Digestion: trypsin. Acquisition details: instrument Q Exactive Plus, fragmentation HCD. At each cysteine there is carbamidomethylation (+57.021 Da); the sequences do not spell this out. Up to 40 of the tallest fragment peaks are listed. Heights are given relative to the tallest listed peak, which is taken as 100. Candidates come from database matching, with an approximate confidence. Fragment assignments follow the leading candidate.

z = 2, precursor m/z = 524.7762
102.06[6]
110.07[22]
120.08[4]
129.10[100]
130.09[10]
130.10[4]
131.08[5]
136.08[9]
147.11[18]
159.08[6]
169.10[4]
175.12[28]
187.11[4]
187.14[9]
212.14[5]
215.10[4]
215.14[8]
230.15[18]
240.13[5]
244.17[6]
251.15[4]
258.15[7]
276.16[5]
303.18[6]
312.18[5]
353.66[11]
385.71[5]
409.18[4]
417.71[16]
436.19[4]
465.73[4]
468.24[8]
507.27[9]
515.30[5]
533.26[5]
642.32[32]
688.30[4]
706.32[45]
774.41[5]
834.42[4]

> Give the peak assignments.
m/z 175.12: y1 +R
m/z 706.32: y6
m/z 353.66: y6^2+
m/z 834.42: y7 +K
m/z 417.71: y7^2+
m/z 468.24: y8^2+ +T
m/z 215.14: b2 +LT
m/z 642.32: y6-CH4SO
m/z 688.30: y6-H2O
m/z 385.71: y7-CH4SO^2+
m/z 187.14: a2
m/z 102.06: immonium E

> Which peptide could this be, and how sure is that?
LTKPM[+15.9949]ESAR (confidence 98%)

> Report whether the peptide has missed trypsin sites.
None present.

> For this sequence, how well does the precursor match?
-0.4 ppm, based on a calculated m/z of 524.7764.

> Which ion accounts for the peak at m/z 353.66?
At m/z 353.66: y6^2+, corresponding to the last 6 residues (PMESAR), charge 2+.